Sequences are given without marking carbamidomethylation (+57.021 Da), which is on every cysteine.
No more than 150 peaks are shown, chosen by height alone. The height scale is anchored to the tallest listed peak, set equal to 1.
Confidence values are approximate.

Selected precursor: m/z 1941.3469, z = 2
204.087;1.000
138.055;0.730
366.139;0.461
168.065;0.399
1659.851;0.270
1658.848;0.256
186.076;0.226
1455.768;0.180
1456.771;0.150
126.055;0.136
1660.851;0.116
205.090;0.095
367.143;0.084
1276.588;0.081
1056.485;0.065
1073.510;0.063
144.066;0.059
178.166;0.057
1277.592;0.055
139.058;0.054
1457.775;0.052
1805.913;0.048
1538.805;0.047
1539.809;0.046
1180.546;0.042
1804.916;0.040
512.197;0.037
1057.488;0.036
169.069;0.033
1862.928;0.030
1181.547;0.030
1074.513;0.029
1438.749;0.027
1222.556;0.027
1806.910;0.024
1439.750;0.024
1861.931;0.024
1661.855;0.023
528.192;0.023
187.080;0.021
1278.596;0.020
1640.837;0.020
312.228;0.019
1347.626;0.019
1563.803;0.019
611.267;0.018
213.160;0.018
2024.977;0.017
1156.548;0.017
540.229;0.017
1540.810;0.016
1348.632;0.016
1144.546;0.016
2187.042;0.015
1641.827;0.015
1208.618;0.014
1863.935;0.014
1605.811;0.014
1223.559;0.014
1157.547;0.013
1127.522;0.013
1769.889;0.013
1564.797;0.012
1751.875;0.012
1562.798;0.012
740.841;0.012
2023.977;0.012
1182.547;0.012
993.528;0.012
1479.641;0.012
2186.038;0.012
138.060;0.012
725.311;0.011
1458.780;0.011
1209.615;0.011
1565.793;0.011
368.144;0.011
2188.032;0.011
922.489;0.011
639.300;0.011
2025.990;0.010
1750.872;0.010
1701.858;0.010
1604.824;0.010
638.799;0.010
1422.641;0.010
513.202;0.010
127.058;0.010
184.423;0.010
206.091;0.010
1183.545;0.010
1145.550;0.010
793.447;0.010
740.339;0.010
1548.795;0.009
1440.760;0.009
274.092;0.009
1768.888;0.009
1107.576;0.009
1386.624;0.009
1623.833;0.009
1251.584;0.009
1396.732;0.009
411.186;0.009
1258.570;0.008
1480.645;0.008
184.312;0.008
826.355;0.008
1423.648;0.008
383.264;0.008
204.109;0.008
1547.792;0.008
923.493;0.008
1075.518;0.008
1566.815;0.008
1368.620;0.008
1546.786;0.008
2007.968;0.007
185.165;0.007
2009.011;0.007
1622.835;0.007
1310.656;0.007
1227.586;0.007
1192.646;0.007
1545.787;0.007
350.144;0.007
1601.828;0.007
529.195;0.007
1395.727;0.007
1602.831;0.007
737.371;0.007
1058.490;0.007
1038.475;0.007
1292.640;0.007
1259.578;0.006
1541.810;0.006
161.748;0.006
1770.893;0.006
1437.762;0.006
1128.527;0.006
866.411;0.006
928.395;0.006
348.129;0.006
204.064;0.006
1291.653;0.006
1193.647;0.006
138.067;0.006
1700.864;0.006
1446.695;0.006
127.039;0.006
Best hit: VLVAPPSEEANTTK plus an N-glycan near 2426 Da; its composition is open (highly likely)
Identified fragments: 138.055 ox HexNAc fragment | 139.058 ox HexNAc fragment M+1 | 144.066 ox HexNAc fragment | 168.065 ox HexNAc-2H2O | 169.069 ox HexNAc-2H2O M+1 | 186.076 ox HexNAc-H2O | 187.080 ox HexNAc-H2O M+1 | 204.087 ox HexNAc | 205.090 ox HexNAc M+1 | 206.091 ox HexNAc M+2 | 213.160 b2 | 312.228 b3 | 366.139 ox HexHexNAc | 367.143 ox HexHexNAc M+1 | 368.144 ox HexHexNAc M+2 | 411.186 internal PPSE | 512.197 ox HexHexNAcFuc | 513.202 ox HexHexNAcFuc M+1 | 528.192 ox Hex2HexNAc | 529.195 ox Hex2HexNAc M+1 | 540.229 internal PPSEE | 611.267 internal PPSEEA | 922.489 b9 | 923.493 b9 M+1 | 993.528 b10 | 1056.485 y10-NH3 | 1057.488 y10-NH3 M+1 | 1058.490 y10-NH3 M+2 | 1073.510 y10 | 1074.513 y10 M+1 | 1075.518 y10 M+2 | 1127.522 y11-NH3 | 1128.527 y11-NH3 M+1 | 1144.546 y11 | 1145.550 y11 M+1 | 1208.618 b12 | 1209.615 b12 M+1 | 1455.768 Y0 | 1456.771 Y0 M+1 | 1457.775 Y0 M+2 | 1458.780 Y0 M+3 | 1658.848 Y1 | 1659.851 Y1 M+1 | 1660.851 Y1 M+2 | 1661.855 Y1 M+3 | 1804.916 Y1+Fuc | 1805.913 Y1+Fuc M+1 | 1806.910 Y1+Fuc M+2 | 1861.931 Y2 | 1862.928 Y2 M+1 | 1863.935 Y2 M+2 | 2023.977 Y3 | 2024.977 Y3 M+1 | 2025.990 Y3 M+2 | 2186.038 Y4 | 2187.042 Y4 M+1 | 2188.032 Y4 M+2

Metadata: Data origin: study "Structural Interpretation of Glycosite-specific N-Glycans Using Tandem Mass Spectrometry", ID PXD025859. Sample conditions: organism: Mus musculus; material: brain; treatment: untreated; extract: C18 desalting, MAX then HILIC glycopeptide enrichment. Cleavage enzyme: trypsin. Instrument used: Orbitrap Fusion Lumos. Fragmentation used: HCD.